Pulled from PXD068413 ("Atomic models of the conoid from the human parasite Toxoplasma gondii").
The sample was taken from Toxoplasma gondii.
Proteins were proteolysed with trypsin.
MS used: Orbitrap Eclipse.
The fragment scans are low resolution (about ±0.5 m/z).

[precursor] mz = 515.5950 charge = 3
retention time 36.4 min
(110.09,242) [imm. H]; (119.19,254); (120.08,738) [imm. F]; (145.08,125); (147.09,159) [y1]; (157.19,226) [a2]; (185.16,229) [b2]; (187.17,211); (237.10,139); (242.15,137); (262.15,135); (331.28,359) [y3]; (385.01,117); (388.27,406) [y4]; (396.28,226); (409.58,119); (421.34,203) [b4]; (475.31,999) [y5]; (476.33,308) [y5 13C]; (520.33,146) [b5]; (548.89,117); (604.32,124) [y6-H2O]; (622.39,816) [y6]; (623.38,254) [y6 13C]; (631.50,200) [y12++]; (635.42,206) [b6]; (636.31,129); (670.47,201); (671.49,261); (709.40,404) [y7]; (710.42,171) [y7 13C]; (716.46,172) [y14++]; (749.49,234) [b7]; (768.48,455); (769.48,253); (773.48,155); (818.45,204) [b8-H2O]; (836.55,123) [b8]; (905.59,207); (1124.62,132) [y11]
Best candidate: LAVHVDNSSFSGPSK
Confidence in the match: 0.99
Lower-ranked matches: -
Modified residues: none | Elemental formula: C67H105N19O23 | Calculated mass: 1543.7631 Da | Cleavages seen: 13 of 14 | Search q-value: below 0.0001